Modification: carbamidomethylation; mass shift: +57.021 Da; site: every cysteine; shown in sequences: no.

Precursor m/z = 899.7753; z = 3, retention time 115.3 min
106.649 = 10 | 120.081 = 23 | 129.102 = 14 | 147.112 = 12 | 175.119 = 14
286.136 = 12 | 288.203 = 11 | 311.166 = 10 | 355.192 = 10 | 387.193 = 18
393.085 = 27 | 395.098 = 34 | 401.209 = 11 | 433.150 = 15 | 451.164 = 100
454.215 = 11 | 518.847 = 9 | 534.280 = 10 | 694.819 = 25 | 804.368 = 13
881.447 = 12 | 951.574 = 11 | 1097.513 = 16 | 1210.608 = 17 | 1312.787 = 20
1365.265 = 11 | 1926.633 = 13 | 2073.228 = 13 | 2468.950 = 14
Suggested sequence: DSGDLVHHWVQNVLSEFVMSEIR
Match confidence: 90%
Monoisotopic mass: 2696.3017 Da
Error: +0.9 ppm
Matched intensity: 25%
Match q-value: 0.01
Protein match: Zinc finger protein 618 (ZNF618, Q5T7W0)
Fragment annotation: 120.081 [imm. F]; 175.119 [y1]; 286.136 [int. GDL]; 288.203 [y2]; 694.819 [b12 2+]; 881.447 [y7]; 1097.513 [y9]; 1210.608 [y10]

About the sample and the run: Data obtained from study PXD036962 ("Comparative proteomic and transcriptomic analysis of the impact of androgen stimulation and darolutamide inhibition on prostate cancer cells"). Material from Homo sapiens was analysed. Conditions of this sample: strain: VCaP; material: prostate cancer cell line. The protease used was trypsin. Fragment spectra were generated by HCD and measured on Q Exactive Plus.